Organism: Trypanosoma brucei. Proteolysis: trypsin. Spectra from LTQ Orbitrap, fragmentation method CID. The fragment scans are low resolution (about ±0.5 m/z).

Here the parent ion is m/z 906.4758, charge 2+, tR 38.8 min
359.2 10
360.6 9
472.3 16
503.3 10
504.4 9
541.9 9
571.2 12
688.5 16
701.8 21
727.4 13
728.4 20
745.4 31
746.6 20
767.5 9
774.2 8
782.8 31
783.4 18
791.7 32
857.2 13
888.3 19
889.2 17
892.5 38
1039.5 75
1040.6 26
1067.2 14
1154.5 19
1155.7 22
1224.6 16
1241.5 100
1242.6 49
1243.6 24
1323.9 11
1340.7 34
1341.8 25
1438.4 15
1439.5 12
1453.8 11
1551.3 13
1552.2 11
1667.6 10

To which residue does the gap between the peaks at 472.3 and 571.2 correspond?
The residue mass of valine (V) is 99.1, which matches the gap of 98.9.

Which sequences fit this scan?
VMQLVSDFFGGKELNK
Probability: 99%

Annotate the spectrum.
359.2,b3+
472.3,b4+
503.3,y4+
571.2,b5+
688.5,y6+
727.4,y7-H2O+ or y13++
728.4,y7-NH3+
745.4,y7+
791.7,y14++
857.2,y15++
892.5,y8+
1039.5,y9+
1040.6,y9+ isotope
1154.5,y10+
1224.6,y11-NH3+
1241.5,y11+
1242.6,y11+ isotope
1340.7,y12+
1341.8,y12+ isotope
1453.8,y13+

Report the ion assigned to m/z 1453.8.
The m/z 1453.8 peak is y13+, meaning the last 13 residues (LVSDFFGGKELNK), charge 1+.

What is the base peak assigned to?
m/z 1241.5 is identified as y11+, representing the last 11 residues (SDFFGGKELNK), charge 1+.

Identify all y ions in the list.
y4, y6, y7, y8, y9, y10, y11, y12, y13, y14 and y15.

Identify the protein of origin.
Heat shock 70 kDa protein 4 (P11145), residues 349 to 364; it is shared, with other genes numbering 1.